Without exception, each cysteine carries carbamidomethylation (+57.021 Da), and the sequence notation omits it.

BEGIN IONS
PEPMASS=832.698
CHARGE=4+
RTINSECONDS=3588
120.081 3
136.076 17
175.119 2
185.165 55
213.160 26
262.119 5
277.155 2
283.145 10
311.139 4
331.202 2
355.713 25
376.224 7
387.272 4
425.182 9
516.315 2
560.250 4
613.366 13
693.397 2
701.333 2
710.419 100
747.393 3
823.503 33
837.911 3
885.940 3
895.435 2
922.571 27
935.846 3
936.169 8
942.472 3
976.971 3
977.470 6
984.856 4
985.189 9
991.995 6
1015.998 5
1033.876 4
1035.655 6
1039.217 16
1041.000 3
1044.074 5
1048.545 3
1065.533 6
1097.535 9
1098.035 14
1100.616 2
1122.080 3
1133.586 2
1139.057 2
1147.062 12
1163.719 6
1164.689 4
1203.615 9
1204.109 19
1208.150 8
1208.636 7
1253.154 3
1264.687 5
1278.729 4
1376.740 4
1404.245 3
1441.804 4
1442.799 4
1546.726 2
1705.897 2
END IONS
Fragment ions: 175.119 [y1 +R] | 387.272 [y3 +VL] | 516.315 [y4 +E] | 613.366 [y5 +P] | 710.419 [y6 +P] | 355.713 [y6²⁺] | 823.503 [y7 +I] | 922.571 [y8 +V] | 1035.655 [y9 +L] | 1163.719 [y10 +Q] | 1278.729 [y11 +D] | 1441.804 [y12 +Y] | 1208.150 [y20²⁺] | 1264.687 [y21²⁺ +L] | 935.846 [y23³⁺ +NY] | 984.856 [y24³⁺ +F] | 1039.217 [y25³⁺ +Y] | 213.160 [b2 +VI] | 376.224 [b3 +Y] | 1147.062 [b18²⁺] | 1203.615 [b19²⁺ +L] | 1253.154 [b20²⁺ +V] | 693.397 [y6-NH3] | 185.165 [a2] | 262.119 [internal-FN] | 277.155 [internal-IY] | 283.145 [internal-YF-CO] | 311.139 [internal-YF] | 425.182 [internal-YFN] | 120.081 [immonium F] | 136.076 [immonium Y] | 985.189 [y24³⁺ iso1] | 1204.109 [b19²⁺ iso1] | 1442.799 [y12 iso1]
Peptide: VIYFNYLSELHEHLKYDQLVIPPEVLR - near certain, 99%
PTMs: none; Formula: C158H239N37O42; Calculated monoisotopic mass: 3326.7703 Da; Bond coverage: 16 of 26; Taxon: Homo sapiens

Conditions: organism=Homo sapiens. The proteins had been digested by trypsin. Fragmentation type: HCD.